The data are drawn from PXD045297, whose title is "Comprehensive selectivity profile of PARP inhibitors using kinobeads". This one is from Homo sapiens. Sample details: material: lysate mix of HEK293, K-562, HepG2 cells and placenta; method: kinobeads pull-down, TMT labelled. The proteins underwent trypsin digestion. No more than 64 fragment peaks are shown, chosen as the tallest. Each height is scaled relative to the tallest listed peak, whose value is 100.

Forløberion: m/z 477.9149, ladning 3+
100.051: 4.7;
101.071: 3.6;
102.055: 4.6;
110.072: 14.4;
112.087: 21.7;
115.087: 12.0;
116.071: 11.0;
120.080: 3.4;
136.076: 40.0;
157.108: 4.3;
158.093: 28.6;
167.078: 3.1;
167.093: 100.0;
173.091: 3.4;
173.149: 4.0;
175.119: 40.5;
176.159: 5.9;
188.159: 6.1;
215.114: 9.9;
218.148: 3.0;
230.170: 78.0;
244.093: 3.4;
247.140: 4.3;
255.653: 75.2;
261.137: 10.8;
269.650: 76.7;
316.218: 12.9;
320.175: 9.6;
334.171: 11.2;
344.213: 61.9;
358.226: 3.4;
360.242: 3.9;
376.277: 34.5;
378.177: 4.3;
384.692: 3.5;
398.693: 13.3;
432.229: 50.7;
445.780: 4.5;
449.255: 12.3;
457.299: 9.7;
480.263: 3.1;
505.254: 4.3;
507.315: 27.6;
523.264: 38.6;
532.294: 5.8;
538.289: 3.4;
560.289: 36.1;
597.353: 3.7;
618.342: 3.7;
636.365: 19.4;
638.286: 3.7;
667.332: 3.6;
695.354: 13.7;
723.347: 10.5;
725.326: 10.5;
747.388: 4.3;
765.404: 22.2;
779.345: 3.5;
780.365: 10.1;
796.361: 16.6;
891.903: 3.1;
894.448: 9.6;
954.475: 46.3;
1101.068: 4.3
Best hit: [TMT6plex]-NH[Carbamidomethyl]EEEMK[TMT6plex] 90%
Mass error: -0.1 ppm
Share of listed intensity explained: 37%
Residues the ladder does not order: none
Fragment ions: imm(E) (102.055); imm(H) (110.072); tag ion (230.170); b2-NH3^2+ (261.137); b2^2+ (269.650); a1 (316.218); b3^2+ (334.171); b1 (344.213); y1 (376.277); b4^2+ (398.693); y2 (507.315); b2 (538.289); y3-H2O (618.342); y3 (636.365); b3 (667.332); y4-H2O (747.388); y4 (765.404); b4-NH3 (779.345); y5 (894.448)